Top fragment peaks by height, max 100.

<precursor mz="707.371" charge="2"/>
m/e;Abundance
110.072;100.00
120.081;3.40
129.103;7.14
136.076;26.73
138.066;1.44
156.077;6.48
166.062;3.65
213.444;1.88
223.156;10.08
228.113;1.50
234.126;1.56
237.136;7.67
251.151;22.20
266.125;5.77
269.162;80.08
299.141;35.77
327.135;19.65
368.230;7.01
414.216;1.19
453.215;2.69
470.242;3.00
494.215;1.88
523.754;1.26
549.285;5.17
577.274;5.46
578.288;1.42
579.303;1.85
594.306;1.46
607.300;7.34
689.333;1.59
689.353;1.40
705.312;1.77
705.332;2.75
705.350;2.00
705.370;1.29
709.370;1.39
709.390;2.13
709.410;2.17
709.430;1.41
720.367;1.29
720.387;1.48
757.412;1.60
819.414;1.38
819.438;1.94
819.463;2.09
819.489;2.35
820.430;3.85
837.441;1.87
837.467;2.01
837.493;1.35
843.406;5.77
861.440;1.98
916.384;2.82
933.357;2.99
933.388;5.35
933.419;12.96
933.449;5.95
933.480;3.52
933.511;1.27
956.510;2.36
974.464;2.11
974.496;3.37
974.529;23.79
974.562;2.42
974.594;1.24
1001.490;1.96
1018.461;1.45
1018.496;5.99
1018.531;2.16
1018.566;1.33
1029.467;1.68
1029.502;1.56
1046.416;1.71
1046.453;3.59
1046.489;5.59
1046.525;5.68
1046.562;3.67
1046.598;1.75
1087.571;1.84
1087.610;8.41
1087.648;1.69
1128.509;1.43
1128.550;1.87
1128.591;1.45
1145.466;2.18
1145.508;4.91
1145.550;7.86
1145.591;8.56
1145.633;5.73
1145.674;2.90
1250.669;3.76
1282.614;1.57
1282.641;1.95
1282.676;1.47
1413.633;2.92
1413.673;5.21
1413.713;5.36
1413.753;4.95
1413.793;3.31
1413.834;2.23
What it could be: {"YYLHQNNIVHL": "confident"}
Intensity explained: 66%
Species: Homo sapiens
Interpreted peaks: {"110.07": "immonium H", "136.08": "immonium Y", "237.14": "int(VH)", "251.15": "y2-H2O", "266.13": "int(HQ)", "269.16": "y2", "299.14": "a2", "327.14": "b2", "368.23": "y3", "414.22": "int(YLH)", "494.22": "int(HQNN)", "523.75": "b8^2+", "549.29": "a4", "577.27": "b4", "705.33": "b5", "709.39": "y6", "820.43": "y7-NH3", "837.47": "y7", "916.38": "b7-NH3", "933.42": "b7", "974.53": "y8", "1029.47": "b8-NH3", "1046.49": "b8", "1087.61": "y9", "1128.55": "b9-NH3", "1145.59": "b9", "1250.67": "y10", "1282.64": "b10"}

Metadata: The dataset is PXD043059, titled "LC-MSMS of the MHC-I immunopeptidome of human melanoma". The biological source of the sample is Homo sapiens. Recorded for this sample: extract: MHC class I immunoprecipitated peptides. Protease digestion: not performed. Which instrument? orbitrap.